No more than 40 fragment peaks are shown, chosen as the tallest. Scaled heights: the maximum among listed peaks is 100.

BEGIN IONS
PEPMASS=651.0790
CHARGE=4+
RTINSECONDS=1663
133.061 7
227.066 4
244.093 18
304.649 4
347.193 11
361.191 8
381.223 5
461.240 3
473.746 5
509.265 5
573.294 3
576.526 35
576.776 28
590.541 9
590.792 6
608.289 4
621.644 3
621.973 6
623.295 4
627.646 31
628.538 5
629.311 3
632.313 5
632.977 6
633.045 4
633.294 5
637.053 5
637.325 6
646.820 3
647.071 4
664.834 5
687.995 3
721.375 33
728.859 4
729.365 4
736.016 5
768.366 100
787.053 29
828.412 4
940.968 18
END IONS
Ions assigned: y3 +PHK (381.223), y11^2 (629.311), y12^2 +A (664.834), y13^2 +Q (728.859), y15^2 +AQ (828.412), y17^2 +PQ (940.968), y17^3 (627.646), b5 (608.289), b5^2 (304.649), b6 +I (721.375), b6^2 (361.191), b8^2 +PQ (473.746), b9^2 +A (509.265), b10^2 +Q (573.294), b11^2 +Q (637.325), parent-17^4 (646.820), parent-17^4 isotope (647.071), y13^2 isotope (729.365)
ID: RHQEGIPQAQQAETGNSFQLPHK, good, 90%
PTMs: none | Elemental formula: C111H173N37O36 | Precursor mass error: +1.0 ppm | Cleavages seen: 8 of 22

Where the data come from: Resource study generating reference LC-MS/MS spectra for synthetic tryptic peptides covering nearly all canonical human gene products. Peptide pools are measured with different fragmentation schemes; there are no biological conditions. Sample details: run type: standard. The experiment used HCD for fragmentation. The peptides are synthetic standards.